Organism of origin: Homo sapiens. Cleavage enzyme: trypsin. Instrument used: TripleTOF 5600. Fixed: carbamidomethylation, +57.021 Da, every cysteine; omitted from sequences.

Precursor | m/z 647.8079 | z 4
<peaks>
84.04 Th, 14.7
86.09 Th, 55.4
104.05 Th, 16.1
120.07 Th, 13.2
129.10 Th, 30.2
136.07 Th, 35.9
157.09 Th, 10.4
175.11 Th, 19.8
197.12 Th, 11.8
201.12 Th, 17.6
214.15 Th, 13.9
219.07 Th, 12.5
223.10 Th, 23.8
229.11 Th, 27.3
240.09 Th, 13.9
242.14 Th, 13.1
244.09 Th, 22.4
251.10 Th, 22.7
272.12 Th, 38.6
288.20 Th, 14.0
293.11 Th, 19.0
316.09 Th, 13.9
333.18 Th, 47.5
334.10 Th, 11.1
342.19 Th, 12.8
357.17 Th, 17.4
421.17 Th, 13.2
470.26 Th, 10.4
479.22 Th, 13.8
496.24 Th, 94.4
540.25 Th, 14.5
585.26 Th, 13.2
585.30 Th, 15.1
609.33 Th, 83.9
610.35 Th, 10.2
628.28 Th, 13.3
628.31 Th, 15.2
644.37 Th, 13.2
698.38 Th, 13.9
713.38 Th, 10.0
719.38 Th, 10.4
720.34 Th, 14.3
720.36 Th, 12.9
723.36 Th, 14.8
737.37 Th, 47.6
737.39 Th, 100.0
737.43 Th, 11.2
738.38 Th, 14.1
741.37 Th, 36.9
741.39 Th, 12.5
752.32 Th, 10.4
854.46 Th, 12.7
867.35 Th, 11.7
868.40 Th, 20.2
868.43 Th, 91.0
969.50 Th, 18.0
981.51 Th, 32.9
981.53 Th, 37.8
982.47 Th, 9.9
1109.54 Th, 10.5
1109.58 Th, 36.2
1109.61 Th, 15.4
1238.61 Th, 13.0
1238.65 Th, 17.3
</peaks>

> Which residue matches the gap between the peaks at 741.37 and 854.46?
For a gap of 113.09, the match is leucine or isoleucine (L/I), with residue mass 113.08.

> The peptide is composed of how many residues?
Number of residues: 22.

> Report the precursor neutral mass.
First m/z − 1.00728, then × 4: 2587.202 Da.

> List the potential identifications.
- GVDLDQLLDMSYEQLMQLYSAR | confident

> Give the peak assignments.
y3 +SAR 333.18, y4 +Y 496.24, y5 +L 609.33, y6 +Q 737.39, y7 +M 868.43, y8 +L 981.51, y9 +Q 1109.58, y10 +E 1238.61, b6 628.31, b7 +L 741.37, b8 +L 854.46, b9 +D 969.50, y4-NH3 479.22, y6-H2O 719.38, y6-NH3 720.36, b7-H2O 723.36, a7 713.38, internal-DL 229.11, internal-LDQ 357.17

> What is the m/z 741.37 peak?
The ion at m/z 741.37 is b7, corresponding to the first 7 residues (GVDLDQL), charge 1+.

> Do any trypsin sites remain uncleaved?
Count: 0.

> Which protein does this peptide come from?
Small ribosomal subunit protein uS19 (RPS15, P62841), residues 19 to 40.